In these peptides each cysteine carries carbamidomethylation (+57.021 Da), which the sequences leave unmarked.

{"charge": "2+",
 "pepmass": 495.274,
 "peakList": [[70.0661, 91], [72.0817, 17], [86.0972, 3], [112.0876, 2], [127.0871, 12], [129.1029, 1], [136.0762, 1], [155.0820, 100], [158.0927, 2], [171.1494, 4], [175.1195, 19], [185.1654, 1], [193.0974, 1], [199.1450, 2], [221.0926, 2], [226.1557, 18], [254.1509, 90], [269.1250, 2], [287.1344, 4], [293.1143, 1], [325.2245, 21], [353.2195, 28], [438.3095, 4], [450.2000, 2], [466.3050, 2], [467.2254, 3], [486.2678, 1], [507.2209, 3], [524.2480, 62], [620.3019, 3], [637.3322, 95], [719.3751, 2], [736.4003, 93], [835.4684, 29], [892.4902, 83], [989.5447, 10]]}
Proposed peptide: PGVVIGYER, almost certain
Modified residues: none; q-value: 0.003; Order not fixed by the main ion series: Y7-E8
Assigned peaks:
70.0661 imm(P)
72.0817 imm(V)
86.0972 imm(L/I)
112.0876 imm(R-NH3)
127.0871 a2+
136.0762 imm(Y)
155.0820 b2+
158.0927 y1-NH3+
171.1494 int. VV-CO
175.1195 y1+
193.0974 int. GY-CO
199.1450 int. VV
221.0926 int. GY
226.1557 a3+
254.1509 b3+
287.1344 y2-NH3+
293.1143 int. YE
325.2245 a4+
353.2195 b4+
438.3095 a5+
450.2000 y3-NH3+
466.3050 b5+
467.2254 y3+
486.2678 prec-H2O++
507.2209 y4-NH3+
524.2480 y4+
620.3019 y5-NH3+
637.3322 y5+
719.3751 y6-NH3+
736.4003 y6+
835.4684 y7+
892.4902 y8+
989.5447 prec+

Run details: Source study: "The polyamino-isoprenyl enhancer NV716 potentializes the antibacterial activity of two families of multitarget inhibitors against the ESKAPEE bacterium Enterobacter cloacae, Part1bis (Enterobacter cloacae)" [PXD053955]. The sample derives from Enterobacter cloacae. Sample details: strain: ATCC 23355; material: cell lysate; extract: streptavidin enrichment of click-labelled proteins. Digested with trypsin. The instrument used was Q Exactive Plus. The software merged each recognised isotope cluster into one peak at charge 1.